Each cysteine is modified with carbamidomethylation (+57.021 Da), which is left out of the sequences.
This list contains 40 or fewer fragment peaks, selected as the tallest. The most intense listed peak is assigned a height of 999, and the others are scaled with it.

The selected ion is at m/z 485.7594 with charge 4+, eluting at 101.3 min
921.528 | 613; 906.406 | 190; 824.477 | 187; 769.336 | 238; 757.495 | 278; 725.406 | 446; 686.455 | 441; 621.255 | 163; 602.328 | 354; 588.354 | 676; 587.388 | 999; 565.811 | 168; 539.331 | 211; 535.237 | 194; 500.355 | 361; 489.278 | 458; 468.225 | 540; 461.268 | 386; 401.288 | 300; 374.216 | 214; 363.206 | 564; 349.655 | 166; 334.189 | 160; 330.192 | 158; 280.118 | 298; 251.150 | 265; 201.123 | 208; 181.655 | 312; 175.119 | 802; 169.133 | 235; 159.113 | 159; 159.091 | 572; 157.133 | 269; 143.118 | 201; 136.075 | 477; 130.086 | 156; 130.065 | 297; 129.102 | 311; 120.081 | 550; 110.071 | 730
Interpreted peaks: 175.119: y(1) +R, 489.278: y(4) +TVN, 725.406: y(6) +HV, 363.206: y(6) 2+, 824.477: y(7) +V, 921.528: y(8) +P, 461.268: y(8) 2+, 334.189: PVH internal, 110.071: imm. H, 159.091: imm. W
Candidate sequences:
* LPGHDVDWVPVHVTVNR - probable, 90%
Formula: C88H134N26O24
Precursor error: +1.1 ppm
Matched intensity: 34%
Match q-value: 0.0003
Order taken from the database: L1-V9, H12-V13, T14-N16

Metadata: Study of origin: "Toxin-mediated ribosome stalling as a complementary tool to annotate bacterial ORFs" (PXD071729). Derived from Mycobacterium tuberculosis H37Rv. Digestion: trypsin. Instrument for these spectra: Orbitrap Eclipse.